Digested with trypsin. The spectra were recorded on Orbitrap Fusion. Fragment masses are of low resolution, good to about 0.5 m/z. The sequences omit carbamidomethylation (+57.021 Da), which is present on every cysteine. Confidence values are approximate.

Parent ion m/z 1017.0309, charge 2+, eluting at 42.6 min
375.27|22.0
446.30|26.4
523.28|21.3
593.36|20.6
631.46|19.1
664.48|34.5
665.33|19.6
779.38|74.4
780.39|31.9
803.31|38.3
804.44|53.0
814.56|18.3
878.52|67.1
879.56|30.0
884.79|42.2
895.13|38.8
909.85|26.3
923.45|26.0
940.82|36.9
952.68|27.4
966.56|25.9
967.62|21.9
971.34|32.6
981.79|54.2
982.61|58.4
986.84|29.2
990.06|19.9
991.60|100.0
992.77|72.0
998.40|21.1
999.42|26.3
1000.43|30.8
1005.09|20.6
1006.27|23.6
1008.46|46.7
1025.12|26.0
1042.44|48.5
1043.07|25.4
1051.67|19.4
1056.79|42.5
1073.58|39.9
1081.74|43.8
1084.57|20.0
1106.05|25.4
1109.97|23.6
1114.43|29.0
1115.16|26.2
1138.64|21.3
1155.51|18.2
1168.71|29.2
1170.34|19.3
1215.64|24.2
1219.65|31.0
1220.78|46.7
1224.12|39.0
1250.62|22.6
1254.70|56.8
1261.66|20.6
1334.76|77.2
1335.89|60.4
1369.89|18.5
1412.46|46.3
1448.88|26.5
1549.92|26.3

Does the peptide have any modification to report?
No, none.

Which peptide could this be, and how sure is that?
LANGETLDDILVDAFATVR
Est. probability: 99%
Could also be: nothing close

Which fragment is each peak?
375.27 = y_3 +TVR | 446.30 = y_4 +A | 593.36 = y_5 +F | 664.48 = y_6 +A | 779.38 = y_7 +D | 878.52 = y_8 +V | 991.60 = y_9 +L | 1219.65 = y_11 +DI | 1334.76 = y_12 +D | 814.56 = b_8 | 1042.44 = b_10 +DI | 1155.51 = b_11 +L | 1254.70 = b_12 +V | 1138.64 = b_11-NH3 | 665.33 = y_6 13C | 780.39 = y_7 13C | 879.56 = y_8 13C | 992.77 = y_9 13C | 1335.89 = y_12 13C

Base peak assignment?
m/z 991.60 = y_9; the last 9 residues (LVDAFATVR), charge 1+.

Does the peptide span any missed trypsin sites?
None were missed.